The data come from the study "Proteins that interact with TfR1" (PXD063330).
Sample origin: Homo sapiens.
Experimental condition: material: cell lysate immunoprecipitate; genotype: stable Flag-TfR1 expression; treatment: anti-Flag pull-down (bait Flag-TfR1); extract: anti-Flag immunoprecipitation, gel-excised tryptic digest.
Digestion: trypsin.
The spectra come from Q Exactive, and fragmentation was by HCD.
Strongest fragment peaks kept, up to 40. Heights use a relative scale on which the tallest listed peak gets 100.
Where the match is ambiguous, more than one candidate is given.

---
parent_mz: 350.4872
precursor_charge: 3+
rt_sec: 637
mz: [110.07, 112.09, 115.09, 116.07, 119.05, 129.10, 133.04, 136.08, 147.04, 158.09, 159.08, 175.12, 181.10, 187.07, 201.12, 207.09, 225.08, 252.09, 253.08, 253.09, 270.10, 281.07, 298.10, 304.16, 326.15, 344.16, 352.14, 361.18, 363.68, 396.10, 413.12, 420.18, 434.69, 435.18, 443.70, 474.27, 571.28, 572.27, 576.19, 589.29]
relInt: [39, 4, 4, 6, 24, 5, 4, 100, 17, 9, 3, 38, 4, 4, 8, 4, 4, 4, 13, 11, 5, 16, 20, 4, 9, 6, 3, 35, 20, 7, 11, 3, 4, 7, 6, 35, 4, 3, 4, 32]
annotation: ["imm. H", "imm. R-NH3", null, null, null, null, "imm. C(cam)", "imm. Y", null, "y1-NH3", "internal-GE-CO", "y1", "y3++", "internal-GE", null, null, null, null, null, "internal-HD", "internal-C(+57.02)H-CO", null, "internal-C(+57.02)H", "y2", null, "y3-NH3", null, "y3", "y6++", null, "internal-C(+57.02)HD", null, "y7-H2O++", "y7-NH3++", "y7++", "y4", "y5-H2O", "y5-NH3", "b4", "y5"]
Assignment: YC(+57.02)HDLGER, very high, 99%
Formula: C43H64N14O15S | Theoretical neutral mass: 1048.4396 Da | Backbone bonds with an ion: 7 of 7 | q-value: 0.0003